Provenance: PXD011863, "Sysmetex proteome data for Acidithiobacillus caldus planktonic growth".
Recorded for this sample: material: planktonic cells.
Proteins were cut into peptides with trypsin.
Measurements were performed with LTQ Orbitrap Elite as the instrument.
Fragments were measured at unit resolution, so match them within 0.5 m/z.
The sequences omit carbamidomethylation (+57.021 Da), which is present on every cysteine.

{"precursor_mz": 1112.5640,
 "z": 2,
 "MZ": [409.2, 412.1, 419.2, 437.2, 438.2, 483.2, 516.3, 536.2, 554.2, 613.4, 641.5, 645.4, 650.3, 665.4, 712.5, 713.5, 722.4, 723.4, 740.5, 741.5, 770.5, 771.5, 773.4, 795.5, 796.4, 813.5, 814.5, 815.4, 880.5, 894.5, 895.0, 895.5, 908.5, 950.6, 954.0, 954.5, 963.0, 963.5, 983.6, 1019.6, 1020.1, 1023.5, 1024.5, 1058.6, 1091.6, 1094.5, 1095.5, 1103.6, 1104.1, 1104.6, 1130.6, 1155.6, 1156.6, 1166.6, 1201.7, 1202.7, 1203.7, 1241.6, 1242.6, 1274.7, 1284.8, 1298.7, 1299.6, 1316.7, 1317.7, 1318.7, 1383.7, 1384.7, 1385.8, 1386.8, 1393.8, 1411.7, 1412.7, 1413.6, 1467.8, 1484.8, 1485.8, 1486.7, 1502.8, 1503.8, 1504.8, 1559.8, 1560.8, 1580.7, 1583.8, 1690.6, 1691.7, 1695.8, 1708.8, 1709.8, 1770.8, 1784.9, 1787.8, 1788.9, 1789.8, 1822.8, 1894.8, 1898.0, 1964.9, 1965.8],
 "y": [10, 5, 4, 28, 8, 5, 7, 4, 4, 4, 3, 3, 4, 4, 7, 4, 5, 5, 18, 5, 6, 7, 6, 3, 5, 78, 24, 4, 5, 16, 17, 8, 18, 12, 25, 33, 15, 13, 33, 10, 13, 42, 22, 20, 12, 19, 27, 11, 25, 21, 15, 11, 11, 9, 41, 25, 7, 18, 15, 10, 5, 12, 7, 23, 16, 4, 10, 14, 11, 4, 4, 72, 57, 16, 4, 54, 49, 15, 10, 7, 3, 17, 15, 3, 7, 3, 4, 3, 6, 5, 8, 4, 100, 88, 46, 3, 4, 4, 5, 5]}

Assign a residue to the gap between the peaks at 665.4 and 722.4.
The residue mass of glycine (G) is 57.0, which matches the gap of 57.0.

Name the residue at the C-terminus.
The residue is lysine (K).

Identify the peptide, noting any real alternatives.
SVLHPMGWDAFGLPAENAALK (secure)

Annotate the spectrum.
645.4: y6 | 813.5: y8 | 983.6: y10 | 1130.6: y11 | 1201.7: y12 | 1316.7: y13 | 1502.8: y14 | 1559.8: y15 | 1787.8: y17 | 894.5: y17 2+ | 963.0: y18 2+ | 1019.6: y19 2+ | 437.2: b4 | 665.4: b6 | 722.4: b7 | 908.5: b8 | 1023.5: b9 | 1094.5: b10 | 1241.6: b11 | 1298.7: b12 | 1411.7: b13 | 1708.8: b16 | 1822.8: b17 | 1964.9: b19 | 795.5: y8-H2O | 796.4: y8-NH3 | 954.0: y18-H2O 2+ | 419.2: b4-H2O | 1393.8: b13-H2O | 409.2: a4 | 880.5: a8 | 1383.7: a13 | 1103.6: parent-H2O 2+ | 438.2: b4 iso1 | 814.5: y8 iso1 | 1024.5: b9 iso1 | 1202.7: y12 iso1 | 1242.6: b11 iso1 | 1317.7: y13 iso1 | 1412.7: b13 iso1 | 1503.8: y14 iso1 | 1560.8: y15 iso1 | 1709.8: b16 iso1 | 1788.9: y17 iso1 | 1965.8: b19 iso1